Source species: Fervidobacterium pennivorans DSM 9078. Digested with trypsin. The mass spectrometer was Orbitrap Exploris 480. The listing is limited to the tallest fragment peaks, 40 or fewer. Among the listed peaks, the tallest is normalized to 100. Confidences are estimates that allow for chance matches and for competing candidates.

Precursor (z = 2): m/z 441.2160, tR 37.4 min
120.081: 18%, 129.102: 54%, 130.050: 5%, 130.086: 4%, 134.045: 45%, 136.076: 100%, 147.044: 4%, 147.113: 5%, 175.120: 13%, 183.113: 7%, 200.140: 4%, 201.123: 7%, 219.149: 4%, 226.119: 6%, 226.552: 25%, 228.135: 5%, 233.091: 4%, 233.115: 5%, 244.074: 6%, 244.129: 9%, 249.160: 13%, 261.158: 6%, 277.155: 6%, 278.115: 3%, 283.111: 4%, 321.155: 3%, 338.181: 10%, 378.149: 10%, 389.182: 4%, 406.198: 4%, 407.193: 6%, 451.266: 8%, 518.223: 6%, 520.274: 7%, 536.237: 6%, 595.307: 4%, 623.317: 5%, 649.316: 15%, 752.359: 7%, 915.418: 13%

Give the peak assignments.
134.05: y1
233.12: y2
244.13: b2
407.19: b3
520.27: b4
649.32: b5
226.12: b2-H2O
389.18: b3-H2O
249.16: internal YI-CO
277.16: internal YI
406.20: internal YIE
136.08: immonium Y

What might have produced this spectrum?
DKYIEVD (0.95)